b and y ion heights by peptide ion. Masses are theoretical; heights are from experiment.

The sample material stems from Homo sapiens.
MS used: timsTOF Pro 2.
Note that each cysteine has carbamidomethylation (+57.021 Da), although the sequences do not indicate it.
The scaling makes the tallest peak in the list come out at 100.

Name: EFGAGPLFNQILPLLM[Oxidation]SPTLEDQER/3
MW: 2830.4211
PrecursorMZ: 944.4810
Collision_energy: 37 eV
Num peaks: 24
334.140 53 b3
405.177 26 b4
494.241 63 y8++
537.757 74 y9++
547.247 32 y4
611.274 58 y10++
672.335 7 b7
676.290 13 y5
772.885 100 y13++
789.374 51 y6
819.404 38 b8
829.427 44 y14++
885.969 48 y15++
890.421 7 y7
949.998 40 y16++
987.474 24 y8
1061.505 37 b10
1074.506 18 y9
1174.589 15 b11
1185.622 35 y20++
1221.542 35 y10
1287.673 38 b12
1334.626 49 y11
1544.762 7 y13

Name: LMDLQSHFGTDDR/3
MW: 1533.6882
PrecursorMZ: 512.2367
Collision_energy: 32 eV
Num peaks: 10
290.146 61 y2
360.159 17 b3
506.221 20 y4
563.242 100 y5
710.310 20 y6
711.309 6 y12++
847.369 42 y7
934.401 73 y8
1062.460 6 y9
1290.571 17 y11

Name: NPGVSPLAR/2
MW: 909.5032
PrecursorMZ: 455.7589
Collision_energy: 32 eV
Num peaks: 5
456.293 53 y4
543.325 93 y5
642.393 48 y6
699.415 100 y7
796.468 49 y8

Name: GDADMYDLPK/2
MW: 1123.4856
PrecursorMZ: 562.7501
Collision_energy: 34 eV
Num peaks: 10
244.093 36 b3
244.166 100 y2
357.250 55 y3
359.120 4 b4
472.277 67 y4
490.160 32 b5
635.340 84 y5
766.380 18 y6
881.407 65 y7
952.444 22 y8

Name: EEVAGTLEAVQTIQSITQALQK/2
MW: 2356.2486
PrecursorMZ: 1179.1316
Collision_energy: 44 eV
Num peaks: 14
388.255 100 y3
459.293 59 y4
587.351 31 y5
688.399 44 y6
801.483 96 y7
888.515 84 y8
999.499 14 b10
1016.573 37 y9
1127.558 61 b11
1129.658 46 y10
1230.705 41 y11
1341.690 29 b13
1358.764 47 y12
1669.864 53 b16

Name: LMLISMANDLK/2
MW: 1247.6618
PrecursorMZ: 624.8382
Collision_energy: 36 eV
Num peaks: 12
358.216 21 b3
375.224 34 y3
471.300 36 b4
489.267 29 y4
560.304 4 y5
691.344 32 y6
778.376 100 y7
891.460 23 y8
989.479 15 b9
1004.544 26 y9
1102.563 22 b10
1135.585 21 y10

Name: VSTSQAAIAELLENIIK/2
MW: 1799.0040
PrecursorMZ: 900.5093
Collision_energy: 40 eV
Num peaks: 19
260.197 100 y2
375.187 59 b4
487.324 81 y4
503.246 57 b5
574.283 74 b6
616.366 40 y5
645.320 66 b7
729.451 31 y6
758.404 52 b8
842.535 72 y7
958.484 71 b10
971.577 23 y8
1042.614 51 y9
1071.568 43 b11
1155.698 63 y10
1226.735 38 y11
1297.773 21 y12
1313.695 20 b13
1425.831 18 y13

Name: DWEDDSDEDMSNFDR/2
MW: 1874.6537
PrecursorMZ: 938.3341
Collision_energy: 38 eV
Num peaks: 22
302.114 56 b2
431.156 20 b3
437.214 22 y3
546.183 59 b4
551.257 62 y4
638.289 100 y5
661.210 62 b5
748.242 22 b6
769.330 38 y6
863.269 34 b7
884.357 38 y7
992.312 29 b8
1013.399 31 y8
1107.339 6 b9
1128.426 37 y9
1215.458 15 y10
1238.379 13 b10
1325.411 32 b11
1330.485 31 y11
1439.454 6 b12
1445.512 78 y12
1574.555 17 y13

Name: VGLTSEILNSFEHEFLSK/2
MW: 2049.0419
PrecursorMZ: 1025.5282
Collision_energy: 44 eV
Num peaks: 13
458.261 58 b5
494.297 45 y4
587.304 81 b6
623.340 42 y5
700.388 100 b7
760.399 49 y6
813.472 45 b8
1014.547 56 b10
1123.542 58 y9
1237.585 65 y10
1290.658 35 b12
1463.753 71 y12
1592.796 29 y13

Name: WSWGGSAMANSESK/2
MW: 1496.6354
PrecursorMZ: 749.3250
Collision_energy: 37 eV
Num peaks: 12
450.219 11 y4
564.262 96 y5
574.241 37 b5
635.299 55 y6
766.340 100 y7
837.377 54 y8
924.409 45 y9
981.431 12 y10
1038.452 100 y11
1048.431 35 b10
1224.531 43 y12
1311.563 61 y13